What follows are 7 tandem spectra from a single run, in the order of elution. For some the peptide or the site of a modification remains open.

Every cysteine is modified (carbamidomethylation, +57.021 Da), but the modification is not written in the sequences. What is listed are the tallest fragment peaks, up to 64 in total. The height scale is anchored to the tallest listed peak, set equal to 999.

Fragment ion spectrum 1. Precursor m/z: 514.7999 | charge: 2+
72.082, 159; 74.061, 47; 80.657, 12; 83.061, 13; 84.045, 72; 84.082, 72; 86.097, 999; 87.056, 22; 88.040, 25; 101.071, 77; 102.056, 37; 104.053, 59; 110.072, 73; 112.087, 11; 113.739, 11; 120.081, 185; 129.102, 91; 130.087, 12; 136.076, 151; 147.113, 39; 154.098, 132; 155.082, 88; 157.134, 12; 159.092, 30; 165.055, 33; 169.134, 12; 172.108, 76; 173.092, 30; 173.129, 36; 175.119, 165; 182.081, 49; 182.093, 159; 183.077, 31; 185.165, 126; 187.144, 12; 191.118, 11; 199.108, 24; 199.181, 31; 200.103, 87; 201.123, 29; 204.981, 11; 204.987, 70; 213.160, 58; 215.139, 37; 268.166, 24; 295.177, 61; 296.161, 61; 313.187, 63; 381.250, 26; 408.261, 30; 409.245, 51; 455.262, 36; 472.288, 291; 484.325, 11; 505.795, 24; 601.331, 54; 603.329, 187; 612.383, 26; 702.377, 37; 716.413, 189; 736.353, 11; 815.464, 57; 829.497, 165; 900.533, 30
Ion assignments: 175.119: y1, 472.288: y4, 603.329: y5, 716.413: y6, 829.497: y7, 900.533: y8, 200.103: b2, 313.187: b3, 455.262: y4-17, 182.093: b2-18, 183.077: b2-17, 295.177: b3-18, 296.161: b3-17, 408.261: b4-18, 409.245: b4-17, 101.071: a1, 172.108: a2, 505.795: precursor-18^2, 173.129: TV-28 internal, 199.108: PT internal, 201.123: TV internal, 72.082: immonium V, 74.061: immonium T, 84.045: immonium Q-17, 86.097: immonium L/I, 104.053: immonium M, 112.087: immonium R-17
Shortlist:
  QALLMPTVR (95%)

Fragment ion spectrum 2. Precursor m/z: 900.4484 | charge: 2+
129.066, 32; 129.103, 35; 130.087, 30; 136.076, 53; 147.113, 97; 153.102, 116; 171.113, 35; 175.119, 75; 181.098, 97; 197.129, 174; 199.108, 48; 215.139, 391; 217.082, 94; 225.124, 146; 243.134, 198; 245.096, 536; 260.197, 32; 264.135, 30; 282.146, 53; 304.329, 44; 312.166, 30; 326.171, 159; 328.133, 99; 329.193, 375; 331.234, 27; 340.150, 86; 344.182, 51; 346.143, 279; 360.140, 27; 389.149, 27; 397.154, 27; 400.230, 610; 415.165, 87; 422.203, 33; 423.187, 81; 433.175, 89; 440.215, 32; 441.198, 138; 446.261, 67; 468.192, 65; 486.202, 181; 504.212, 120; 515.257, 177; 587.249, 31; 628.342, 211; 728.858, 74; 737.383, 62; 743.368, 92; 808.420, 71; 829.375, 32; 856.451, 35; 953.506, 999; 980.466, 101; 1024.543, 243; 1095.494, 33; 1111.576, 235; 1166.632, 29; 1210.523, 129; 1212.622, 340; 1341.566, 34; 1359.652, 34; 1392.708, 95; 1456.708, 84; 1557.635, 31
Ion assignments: -
Shortlist: unassigned

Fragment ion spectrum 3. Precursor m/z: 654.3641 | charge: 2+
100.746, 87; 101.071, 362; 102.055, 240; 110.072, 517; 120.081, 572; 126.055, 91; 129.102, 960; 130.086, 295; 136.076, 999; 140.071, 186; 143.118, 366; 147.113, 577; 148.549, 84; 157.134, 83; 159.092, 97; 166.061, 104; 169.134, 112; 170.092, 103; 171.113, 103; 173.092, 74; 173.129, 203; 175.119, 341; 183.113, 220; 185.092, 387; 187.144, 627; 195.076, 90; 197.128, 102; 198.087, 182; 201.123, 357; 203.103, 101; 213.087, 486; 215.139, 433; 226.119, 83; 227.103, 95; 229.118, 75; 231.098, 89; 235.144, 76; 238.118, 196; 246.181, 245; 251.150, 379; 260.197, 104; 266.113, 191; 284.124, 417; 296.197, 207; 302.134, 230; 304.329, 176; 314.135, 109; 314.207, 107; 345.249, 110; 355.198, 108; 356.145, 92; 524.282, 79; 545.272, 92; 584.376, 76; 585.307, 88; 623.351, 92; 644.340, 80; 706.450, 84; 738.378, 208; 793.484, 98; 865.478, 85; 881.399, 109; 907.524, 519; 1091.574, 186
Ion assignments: 147.113: y1, 246.181: y2, 345.249: y3, 706.450: y6, 793.484: y7, 907.524: y8, 231.098: b2, 302.134: b3, 129.102: y1-18, 130.086: y1-17, 213.087: b2-18, 284.124: b3-18, 102.055: a1, 203.103: a2, 296.197: TIV-18 internal, 314.207: TIV internal, 120.081: immonium F
Shortlist:
  ETAVNSFTIVVK (99%)

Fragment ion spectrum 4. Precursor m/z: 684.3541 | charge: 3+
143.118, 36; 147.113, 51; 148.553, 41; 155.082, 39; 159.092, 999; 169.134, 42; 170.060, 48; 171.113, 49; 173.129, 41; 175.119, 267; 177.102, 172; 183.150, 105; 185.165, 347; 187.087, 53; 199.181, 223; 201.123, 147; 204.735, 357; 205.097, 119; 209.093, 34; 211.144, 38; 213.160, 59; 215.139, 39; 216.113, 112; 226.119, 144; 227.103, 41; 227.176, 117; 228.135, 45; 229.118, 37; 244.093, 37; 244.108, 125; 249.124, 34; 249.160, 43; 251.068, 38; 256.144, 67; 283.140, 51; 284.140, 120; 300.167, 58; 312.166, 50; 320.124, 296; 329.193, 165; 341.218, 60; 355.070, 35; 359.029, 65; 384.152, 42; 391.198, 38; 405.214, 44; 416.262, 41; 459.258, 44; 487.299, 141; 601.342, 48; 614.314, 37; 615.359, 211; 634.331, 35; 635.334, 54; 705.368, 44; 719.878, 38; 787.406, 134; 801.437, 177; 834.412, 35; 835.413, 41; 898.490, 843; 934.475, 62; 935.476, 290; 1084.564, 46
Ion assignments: 175.119: y1, 416.262: y3, 487.299: y4, 615.359: y5, 801.437: y6, 898.490: y7, 1084.564: y8, 213.160: b2, 614.314: b7, 185.165: a2, 226.119: PQ internal, 256.144: WP-28 internal, 283.140: PQG internal, 284.140: WP internal, 159.092: immonium W
Shortlist:
  IVGGSEAPQGAWPWQAQIR (99%)
Likely also present: GWVDNWNDQVEAGTFPGR (3+, m/z 683.31): 244.108: b2, 329.193: y3, 634.331: y6, 705.368: y7, 834.412: y8

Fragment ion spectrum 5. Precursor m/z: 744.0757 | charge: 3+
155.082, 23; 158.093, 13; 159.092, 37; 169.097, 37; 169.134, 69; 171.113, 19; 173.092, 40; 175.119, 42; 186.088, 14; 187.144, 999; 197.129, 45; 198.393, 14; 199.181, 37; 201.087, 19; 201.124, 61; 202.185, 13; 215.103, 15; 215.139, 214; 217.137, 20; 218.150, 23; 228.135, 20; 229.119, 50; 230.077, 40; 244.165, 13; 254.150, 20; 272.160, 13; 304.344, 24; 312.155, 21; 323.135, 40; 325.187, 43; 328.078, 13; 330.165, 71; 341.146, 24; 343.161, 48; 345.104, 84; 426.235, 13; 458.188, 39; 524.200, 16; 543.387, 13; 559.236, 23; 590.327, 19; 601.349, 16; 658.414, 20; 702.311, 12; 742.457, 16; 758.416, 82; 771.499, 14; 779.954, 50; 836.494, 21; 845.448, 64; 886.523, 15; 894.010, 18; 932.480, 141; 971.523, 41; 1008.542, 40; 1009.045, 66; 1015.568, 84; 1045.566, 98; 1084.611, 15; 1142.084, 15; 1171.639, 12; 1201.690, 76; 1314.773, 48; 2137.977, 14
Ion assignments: -
Shortlist: not identified

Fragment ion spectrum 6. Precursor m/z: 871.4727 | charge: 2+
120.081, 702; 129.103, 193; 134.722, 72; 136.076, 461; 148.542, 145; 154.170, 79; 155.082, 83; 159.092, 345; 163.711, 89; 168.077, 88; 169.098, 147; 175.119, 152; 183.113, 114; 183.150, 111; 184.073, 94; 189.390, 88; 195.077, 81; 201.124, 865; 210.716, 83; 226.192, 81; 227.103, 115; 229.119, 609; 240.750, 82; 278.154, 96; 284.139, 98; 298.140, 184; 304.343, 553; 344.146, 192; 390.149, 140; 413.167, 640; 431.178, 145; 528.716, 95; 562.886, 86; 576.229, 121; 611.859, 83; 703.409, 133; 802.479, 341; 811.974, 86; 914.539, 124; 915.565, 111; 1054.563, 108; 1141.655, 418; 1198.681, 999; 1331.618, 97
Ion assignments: 175.119: y1, 703.409: y6, 802.479: y7, 915.565: y8, 1141.655: y10, 1198.681: y11, 229.119: b2, 344.146: b3, 431.178: b4, 413.167: b4-18, 201.124: a2, 155.082: GP internal, 227.103: PE internal
Shortlist:
  DLDSIGPEIVQTLSVR (99%)

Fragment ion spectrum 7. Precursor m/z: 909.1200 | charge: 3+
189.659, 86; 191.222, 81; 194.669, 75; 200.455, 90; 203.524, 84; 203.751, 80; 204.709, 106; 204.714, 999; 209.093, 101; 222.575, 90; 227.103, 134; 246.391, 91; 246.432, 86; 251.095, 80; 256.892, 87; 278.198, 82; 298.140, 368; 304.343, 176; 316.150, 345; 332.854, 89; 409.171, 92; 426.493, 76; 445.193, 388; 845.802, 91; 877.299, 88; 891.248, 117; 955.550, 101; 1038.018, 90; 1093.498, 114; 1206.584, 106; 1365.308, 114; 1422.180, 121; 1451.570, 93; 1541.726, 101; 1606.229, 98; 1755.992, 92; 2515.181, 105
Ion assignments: -
Shortlist: no reliable match

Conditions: Digestion of the proteins employed trypsin. Source instrument: Q Exactive.